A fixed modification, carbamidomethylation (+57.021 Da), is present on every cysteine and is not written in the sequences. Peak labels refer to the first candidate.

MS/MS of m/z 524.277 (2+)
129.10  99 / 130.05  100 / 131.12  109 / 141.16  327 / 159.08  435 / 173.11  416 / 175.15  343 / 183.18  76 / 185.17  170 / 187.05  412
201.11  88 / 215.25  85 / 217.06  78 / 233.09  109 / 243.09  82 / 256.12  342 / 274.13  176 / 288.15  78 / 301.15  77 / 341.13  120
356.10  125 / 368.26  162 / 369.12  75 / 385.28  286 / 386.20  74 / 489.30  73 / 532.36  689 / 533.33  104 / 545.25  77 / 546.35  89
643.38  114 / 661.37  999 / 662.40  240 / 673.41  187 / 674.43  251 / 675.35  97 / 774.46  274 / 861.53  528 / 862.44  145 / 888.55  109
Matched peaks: y1 175.15 | y2 288.15 | y3 385.28 | y4 532.36 | y5 661.37 | y6 774.46 | y7 861.53 | b2 187.05 | b3 274.13 | y3-NH3 368.26 | y5-H2O 643.38 | b3-H2O 256.12 | a2 159.08 | y3 13C 386.20 | y4 13C 533.33 | y5 13C 662.40 | y7 13C 862.44
Peptide matches:
1. GESIEFPLR, secure
Modifications: none | Intensity explained: 64% | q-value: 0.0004 | Protein: Peptidyl-prolyl cis-trans isomerase (MSMEI_5515, I7FKY7) | Taxon: Mycolicibacterium smegmatis | Observed mass: 1046.539 Da | Order not fixed by the main ion series: G1-E2

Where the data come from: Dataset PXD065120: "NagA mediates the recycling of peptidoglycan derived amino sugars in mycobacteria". organism=Mycolicibacterium smegmatis. Sample conditions: material: whole cells; medium: Middlebrook 7H9; time: mid-exponential phase (OD600 0.8); genotype: wild type. Proteolysis: trypsin. Measurements were performed with Orbitrap Fusion as the instrument. Fragment masses are of low resolution, good to about 0.5 m/z.